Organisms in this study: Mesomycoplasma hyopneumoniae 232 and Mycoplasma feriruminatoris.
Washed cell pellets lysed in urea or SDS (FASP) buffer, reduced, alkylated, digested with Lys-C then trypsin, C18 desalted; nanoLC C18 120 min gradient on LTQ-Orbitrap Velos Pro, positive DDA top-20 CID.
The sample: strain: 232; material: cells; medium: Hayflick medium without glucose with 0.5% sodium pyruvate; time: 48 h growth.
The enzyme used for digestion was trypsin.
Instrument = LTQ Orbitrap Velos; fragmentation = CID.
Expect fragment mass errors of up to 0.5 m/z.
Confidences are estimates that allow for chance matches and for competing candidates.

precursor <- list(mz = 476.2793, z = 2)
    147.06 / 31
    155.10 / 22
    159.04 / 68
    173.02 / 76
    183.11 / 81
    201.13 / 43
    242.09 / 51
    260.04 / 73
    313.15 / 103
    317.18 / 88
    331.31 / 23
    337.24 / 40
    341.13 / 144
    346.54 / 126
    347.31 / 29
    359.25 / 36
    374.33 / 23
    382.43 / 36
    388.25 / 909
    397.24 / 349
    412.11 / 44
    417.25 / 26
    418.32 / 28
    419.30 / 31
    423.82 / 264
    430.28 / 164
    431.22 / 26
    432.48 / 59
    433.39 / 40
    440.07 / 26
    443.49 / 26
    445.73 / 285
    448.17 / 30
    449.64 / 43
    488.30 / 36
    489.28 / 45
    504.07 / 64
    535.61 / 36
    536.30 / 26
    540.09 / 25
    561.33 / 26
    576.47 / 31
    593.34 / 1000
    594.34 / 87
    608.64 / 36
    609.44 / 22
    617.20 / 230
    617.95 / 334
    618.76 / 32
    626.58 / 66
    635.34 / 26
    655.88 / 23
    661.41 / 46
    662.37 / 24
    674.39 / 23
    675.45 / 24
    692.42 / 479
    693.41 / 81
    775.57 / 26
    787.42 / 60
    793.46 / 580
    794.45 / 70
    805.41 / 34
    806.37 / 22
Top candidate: SATVYLGIK
Certainty: secure
Lower-ranked matches: nothing close
Elemental formula: C44H74N10O13
Monoisotopic mass: 950.5437 Da
Precursor mass error: +0.4 ppm
Intensity explained: 67%
Cleavages seen: 6 of 8
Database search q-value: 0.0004
Protein match: ABC transporter substrate-binding protein PnrA-like domain-containing protein (mhp623, Q5ZZT4)
Position in protein: 370-378
Order taken from the database: S1-A2, G7-I8
Assignments:
y1 +K: 147.06
y3 +GI: 317.18
y4 +L: 430.28
y5 +Y: 593.34
y6 +V: 692.42
y7 +T: 793.46
y7^2+: 397.24
b2 +SA: 159.04
b4 +TV: 359.25
b6 +YL: 635.34
b8 +GI: 805.41
y7-H2O^2+: 388.25
y8-H2O^2+: 423.82
b4-H2O: 341.13
b6-H2O: 617.20
b8-H2O: 787.42
y4 isotope: 431.22
y5 isotope: 594.34
y6 isotope: 693.41
y7 isotope: 794.45
b8 isotope: 806.37